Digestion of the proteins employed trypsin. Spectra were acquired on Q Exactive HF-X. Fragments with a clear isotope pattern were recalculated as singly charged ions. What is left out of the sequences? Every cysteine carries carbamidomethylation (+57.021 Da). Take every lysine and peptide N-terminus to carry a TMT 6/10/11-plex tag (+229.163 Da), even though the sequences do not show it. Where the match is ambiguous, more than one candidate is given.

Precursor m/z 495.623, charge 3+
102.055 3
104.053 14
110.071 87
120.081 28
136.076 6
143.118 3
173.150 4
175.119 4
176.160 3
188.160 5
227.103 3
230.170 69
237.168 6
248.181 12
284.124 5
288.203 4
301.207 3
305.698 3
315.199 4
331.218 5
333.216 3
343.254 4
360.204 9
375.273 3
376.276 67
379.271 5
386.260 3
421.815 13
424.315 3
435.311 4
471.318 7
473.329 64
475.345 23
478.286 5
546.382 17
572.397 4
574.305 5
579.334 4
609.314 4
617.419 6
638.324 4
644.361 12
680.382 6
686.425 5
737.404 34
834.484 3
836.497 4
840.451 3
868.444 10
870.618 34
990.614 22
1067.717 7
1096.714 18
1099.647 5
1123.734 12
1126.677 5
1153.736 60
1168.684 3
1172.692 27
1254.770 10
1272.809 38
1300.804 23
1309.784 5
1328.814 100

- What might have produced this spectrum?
  TFTTGMAAVK [99%]

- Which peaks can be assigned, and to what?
  104.053 = imm(M); 120.081 = imm(F); 230.170 = tag ion; 331.218 = b1; 376.276 = y1; 475.345 = y2; 478.286 = b2; 546.382 = y3; 579.334 = b3; 617.419 = y4; 680.382 = b4; 737.404 = b5; 840.451 = a6; 868.444 = b6